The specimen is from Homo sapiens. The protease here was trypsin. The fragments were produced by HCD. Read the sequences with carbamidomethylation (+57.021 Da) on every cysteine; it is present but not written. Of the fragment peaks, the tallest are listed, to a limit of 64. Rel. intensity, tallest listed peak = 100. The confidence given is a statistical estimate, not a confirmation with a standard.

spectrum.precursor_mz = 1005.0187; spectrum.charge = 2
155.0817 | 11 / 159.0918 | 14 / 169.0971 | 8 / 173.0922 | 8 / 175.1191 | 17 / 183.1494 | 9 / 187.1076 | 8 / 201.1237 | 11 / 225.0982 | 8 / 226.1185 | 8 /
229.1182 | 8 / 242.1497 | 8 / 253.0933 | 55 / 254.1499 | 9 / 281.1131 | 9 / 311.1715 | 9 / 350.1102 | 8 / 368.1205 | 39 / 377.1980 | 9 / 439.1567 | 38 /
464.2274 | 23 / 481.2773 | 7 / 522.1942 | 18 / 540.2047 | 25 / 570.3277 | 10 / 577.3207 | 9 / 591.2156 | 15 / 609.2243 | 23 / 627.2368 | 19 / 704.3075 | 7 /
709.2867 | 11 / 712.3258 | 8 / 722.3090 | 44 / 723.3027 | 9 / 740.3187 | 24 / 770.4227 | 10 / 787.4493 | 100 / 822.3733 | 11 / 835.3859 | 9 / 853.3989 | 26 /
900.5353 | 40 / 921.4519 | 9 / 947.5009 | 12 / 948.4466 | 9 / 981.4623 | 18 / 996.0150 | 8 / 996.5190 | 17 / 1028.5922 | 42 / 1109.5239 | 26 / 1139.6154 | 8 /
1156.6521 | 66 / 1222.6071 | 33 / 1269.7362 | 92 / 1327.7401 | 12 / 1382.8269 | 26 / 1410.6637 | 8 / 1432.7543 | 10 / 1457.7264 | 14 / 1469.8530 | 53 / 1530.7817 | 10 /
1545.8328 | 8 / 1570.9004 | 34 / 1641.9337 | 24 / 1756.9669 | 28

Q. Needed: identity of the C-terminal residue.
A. Residue: arginine (R).

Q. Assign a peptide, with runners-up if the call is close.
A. DHN[Deamidated]ATSILQQLPLLSAMR (good)

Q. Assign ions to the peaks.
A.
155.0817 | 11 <internal AT-18> / 159.0918 | 14 <n/a> / 169.0971 | 8 <n/a> / 173.0922 | 8 <internal AT> / 175.1191 | 17 <y1> / 183.1494 | 9 <n/a> / 187.1076 | 8 <n/a> / 201.1237 | 11 <internal SI> / 225.0982 | 8 <a2> / 226.1185 | 8 <n/a> /
229.1182 | 8 <n/a> / 242.1497 | 8 <internal LQ> / 253.0933 | 55 <b2> / 254.1499 | 9 <n/a> / 281.1131 | 9 <n/a> / 311.1715 | 9 <n/a> / 350.1102 | 8 <b3-18> / 368.1205 | 39 <b3> / 377.1980 | 9 <y3> / 439.1567 | 38 <b4> /
464.2274 | 23 <y4> / 481.2773 | 7 <n/a> / 522.1942 | 18 <b5-18> / 540.2047 | 25 <b5> / 570.3277 | 10 <n/a> / 577.3207 | 9 <n/a> / 591.2156 | 15 <n/a> / 609.2243 | 23 <b6-18> / 627.2368 | 19 <b6> / 704.3075 | 7 <n/a> /
709.2867 | 11 <n/a> / 712.3258 | 8 <a7> / 722.3090 | 44 <b7-18> / 723.3027 | 9 <n/a> / 740.3187 | 24 <b7> / 770.4227 | 10 <y7-17> / 787.4493 | 100 <y7> / 822.3733 | 11 <n/a> / 835.3859 | 9 <n/a> / 853.3989 | 26 <b8> /
900.5353 | 40 <y8> / 921.4519 | 9 <n/a> / 947.5009 | 12 <n/a> / 948.4466 | 9 <n/a> / 981.4623 | 18 <b9> / 996.0150 | 8 <p-18^2> / 996.5190 | 17 <p-17^2> / 1028.5922 | 42 <y9> / 1109.5239 | 26 <b10> / 1139.6154 | 8 <y10-17> /
1156.6521 | 66 <y10> / 1222.6071 | 33 <b11> / 1269.7362 | 92 <y11> / 1327.7401 | 12 <n/a> / 1382.8269 | 26 <y12> / 1410.6637 | 8 <n/a> / 1432.7543 | 10 <b13> / 1457.7264 | 14 <n/a> / 1469.8530 | 53 <y13> / 1530.7817 | 10 <n/a> /
1545.8328 | 8 <b14> / 1570.9004 | 34 <y14> / 1641.9337 | 24 <y15> / 1756.9669 | 28 <y16>

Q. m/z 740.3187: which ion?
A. The identity of the m/z 740.3187 peak is b7: the first 7 residues (DHNATSI), charge 1+.

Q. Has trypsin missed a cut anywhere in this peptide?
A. None present.

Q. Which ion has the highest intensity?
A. The peak at m/z 787.4493 is assigned to y7, which represents the last 7 residues (PLLSAMR), charge 1+.

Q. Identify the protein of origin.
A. BPI fold-containing family B member 1 (BPIFB1, Q8TDL5), residues 46 to 63.